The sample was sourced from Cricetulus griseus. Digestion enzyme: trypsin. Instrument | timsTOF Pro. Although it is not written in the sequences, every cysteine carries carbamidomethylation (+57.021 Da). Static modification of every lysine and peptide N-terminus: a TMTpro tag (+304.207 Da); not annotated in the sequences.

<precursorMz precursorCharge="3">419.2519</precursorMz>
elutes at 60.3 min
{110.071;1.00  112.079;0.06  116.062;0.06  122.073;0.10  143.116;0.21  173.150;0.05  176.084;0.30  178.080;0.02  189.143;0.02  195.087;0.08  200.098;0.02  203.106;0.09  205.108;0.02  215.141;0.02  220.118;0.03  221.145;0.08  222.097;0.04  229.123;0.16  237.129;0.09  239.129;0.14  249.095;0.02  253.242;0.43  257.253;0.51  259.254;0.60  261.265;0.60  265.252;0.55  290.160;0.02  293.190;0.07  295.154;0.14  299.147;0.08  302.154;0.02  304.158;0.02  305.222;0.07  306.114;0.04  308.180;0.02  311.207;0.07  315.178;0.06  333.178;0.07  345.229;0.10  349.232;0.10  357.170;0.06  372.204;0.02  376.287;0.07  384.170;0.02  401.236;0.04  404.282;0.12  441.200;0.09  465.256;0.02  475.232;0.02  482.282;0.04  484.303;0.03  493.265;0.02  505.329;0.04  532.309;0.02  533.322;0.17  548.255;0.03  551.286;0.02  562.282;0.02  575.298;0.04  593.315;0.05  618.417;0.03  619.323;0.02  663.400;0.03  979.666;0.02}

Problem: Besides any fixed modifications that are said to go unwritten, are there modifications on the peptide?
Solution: Nope.

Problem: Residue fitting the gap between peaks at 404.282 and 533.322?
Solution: Spacing 129.040 -> glutamate (E), residue mass 129.043.

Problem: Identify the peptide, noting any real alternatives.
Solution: VELQHGLR
Conf.: 0.95

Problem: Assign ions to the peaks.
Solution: H immonium = 110.071, y3 = 345.229, a1 = 376.287, b1 = 404.282, y4-17 = 465.256, y4 = 482.282, a2 = 505.329, b7-18^2+ = 532.309, b2 = 533.322, y5-17 = 593.315, a3 = 618.417

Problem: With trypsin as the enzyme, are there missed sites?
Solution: Missed sites: 0.

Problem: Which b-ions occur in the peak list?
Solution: b1 and b2.

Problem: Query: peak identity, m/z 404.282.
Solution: The peak at m/z 404.282 comes from b1, that is, the first residue (V), charge 1+.

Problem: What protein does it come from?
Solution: Small ribosomal subunit protein mS27 (Mrps27, G3HIT8), residues 234 to 241.